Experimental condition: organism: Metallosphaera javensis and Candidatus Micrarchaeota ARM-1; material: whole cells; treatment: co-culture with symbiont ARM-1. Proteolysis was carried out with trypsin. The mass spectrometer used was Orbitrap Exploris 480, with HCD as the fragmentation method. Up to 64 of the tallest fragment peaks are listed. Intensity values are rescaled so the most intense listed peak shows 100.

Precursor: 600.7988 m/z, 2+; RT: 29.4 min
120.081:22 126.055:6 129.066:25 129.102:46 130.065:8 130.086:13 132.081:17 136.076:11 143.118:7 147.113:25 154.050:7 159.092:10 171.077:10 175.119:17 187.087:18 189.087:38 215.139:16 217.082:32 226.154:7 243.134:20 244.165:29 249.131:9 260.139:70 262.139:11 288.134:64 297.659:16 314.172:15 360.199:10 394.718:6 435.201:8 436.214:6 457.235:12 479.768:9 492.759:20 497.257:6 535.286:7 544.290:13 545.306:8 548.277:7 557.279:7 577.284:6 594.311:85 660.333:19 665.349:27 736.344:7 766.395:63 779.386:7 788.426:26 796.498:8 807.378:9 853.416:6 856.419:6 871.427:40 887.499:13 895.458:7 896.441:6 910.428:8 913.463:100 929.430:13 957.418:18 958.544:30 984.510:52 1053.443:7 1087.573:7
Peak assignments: {"175.119": "y1 +R", "360.199": "y4 +GAG", "497.257": "y5 +H", "249.131": "y5++", "594.311": "y6 +P", "297.659": "y6++", "665.349": "y7 +A", "766.395": "y8 +T", "913.463": "y9 +F", "457.235": "y9++", "288.134": "b2 +TW", "435.201": "b3 +F", "577.284": "y6-NH3", "895.458": "y9-H2O", "896.441": "y9-NH3", "260.139": "a2", "129.066": "int(GA)", "120.081": "imm. F", "159.092": "imm. W"}
Candidate sequences: {"TWFTAPHGAGR": "very high"}
Molecular formula: C55H77N17O14 | Error: -0.5 ppm | Share of listed intensity explained: 45% | Bonds covered: 7 of 10 | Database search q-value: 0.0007